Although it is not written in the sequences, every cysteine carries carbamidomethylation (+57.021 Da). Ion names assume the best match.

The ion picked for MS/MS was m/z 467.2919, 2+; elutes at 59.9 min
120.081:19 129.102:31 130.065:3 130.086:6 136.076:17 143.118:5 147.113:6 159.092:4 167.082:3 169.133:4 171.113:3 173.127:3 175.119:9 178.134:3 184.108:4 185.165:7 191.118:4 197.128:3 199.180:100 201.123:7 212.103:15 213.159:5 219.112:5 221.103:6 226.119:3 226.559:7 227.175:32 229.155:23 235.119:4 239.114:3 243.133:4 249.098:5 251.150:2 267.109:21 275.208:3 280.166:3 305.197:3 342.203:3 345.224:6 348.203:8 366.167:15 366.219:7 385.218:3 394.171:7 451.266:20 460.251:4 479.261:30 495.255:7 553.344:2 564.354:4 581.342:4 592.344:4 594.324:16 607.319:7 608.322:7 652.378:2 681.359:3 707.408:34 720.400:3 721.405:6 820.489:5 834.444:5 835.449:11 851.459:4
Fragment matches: {"199.18": "a2", "227.18": "b2", "229.16": "y2", "342.20": "int IVE", "348.20": "y3-H2O", "479.26": "int IVEH", "495.26": "y4", "594.32": "y5", "707.41": "y6", "820.49": "y7"}
ID: IIIVEHPL, 99%
Error: -0.3 ppm; Bond coverage: 5 of 7; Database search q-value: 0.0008; From protein: Electron transfer flavoprotein, alpha subunit (Ferpe_1162, H9UCL8); Location: 59-66; Organism: Fervidobacterium pennivorans; Measured neutral mass: 932.569 Da

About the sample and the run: Origin (species): Fervidobacterium pennivorans DSM 9078. The sample: strain: DSM 9078; genome: CP003260. Peptides were generated by digestion with trypsin. For these measurements the instrument was Orbitrap Exploris 480.